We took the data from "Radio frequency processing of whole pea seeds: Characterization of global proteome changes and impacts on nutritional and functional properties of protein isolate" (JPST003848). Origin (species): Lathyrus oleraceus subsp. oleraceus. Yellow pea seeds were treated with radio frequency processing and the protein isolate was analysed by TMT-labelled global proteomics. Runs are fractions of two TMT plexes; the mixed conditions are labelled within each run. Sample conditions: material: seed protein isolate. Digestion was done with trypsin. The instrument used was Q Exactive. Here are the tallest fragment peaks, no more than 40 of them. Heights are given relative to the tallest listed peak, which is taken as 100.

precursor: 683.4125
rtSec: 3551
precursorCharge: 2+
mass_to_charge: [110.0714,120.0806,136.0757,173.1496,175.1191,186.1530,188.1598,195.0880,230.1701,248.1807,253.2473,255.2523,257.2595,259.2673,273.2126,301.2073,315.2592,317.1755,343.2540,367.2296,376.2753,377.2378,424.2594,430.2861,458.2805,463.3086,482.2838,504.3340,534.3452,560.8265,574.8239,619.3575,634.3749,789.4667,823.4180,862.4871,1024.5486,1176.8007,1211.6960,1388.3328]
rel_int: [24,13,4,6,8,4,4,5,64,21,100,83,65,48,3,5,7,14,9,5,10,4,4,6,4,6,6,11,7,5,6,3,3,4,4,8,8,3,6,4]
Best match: [TMT6plex]-LSFGLDGAK[TMT6plex]
Posterior probability: 90%
Elemental formula: C57[13C]8H106N12[15N]2O17 | Monoisotopic mass: 1364.8069 Da | Precursor mass error: +2.6 ppm | Explained intensity: 23% | Cleavages seen: 7 of 8 | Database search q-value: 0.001 | Source protein: Coatomer subunit gamma (KIW84_074296, A0A9D4ZWN5) | Residues: 850-858 | Species: Pisum sativum | Neutral mass: 1364.810 Da
Peak assignments:
120.0806  imm. F
230.1701  cleaved tag
315.2592  a1
343.2540  b1
376.2753  y1
430.2861  b2
504.3340  y3
619.3575  y4
634.3749  b4
789.4667  y6
862.4871  b6